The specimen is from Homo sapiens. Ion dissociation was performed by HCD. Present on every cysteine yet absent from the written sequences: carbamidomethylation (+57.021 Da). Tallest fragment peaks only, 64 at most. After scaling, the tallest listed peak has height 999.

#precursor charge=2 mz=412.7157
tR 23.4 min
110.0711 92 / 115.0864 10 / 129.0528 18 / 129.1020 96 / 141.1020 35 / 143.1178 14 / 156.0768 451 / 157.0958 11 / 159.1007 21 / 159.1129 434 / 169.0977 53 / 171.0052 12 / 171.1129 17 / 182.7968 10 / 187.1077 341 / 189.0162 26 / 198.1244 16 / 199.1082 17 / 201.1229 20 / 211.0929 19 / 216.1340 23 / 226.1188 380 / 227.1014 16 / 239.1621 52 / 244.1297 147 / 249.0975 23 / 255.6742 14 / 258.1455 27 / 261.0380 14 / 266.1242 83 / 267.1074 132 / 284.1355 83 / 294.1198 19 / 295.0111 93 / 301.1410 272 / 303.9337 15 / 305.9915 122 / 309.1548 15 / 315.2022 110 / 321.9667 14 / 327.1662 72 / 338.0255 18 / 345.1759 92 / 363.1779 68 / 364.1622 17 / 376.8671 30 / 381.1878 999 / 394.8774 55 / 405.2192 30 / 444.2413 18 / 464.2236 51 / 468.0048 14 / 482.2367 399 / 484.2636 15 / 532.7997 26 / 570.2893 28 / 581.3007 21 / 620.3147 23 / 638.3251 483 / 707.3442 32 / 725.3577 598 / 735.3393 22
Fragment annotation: y3 381.19, y7 725.36, y6 638.33, y1 156.08, a2 159.11, y4 482.24, b3-H2O 226.12, b2 187.11, b3 244.13, y2-NH3 267.11, internal GV-CO 129.10, imm. H 110.07, internal SGVT 345.18, y2-H2O 266.12, y2 284.14, internal TPQ 327.17, y3-H2O 363.18, b2-H2O 169.10, y4-H2O 464.22, y7-H2O 707.34, internal GVT 258.15, y6-H2O 620.31, a3 216.13, y5 581.30, internal VT 201.12, b5 444.24, y3-NH3 364.16, internal TP 199.11, internal TP-CO 171.11, internal TPQ-H2O 309.15, internal GV 157.10
Proposed peptides:
- VSGVTPQH (high)
Monoisotopic mass: 823.4188 Da; Matched intensity: 82%; Protein match: Interferon-stimulated gene 20 kDa protein (ISG20, Q96AZ6); Organism: Homo sapiens; Precursor neutral mass: 823.417 Da; Residues the ladder does not order: none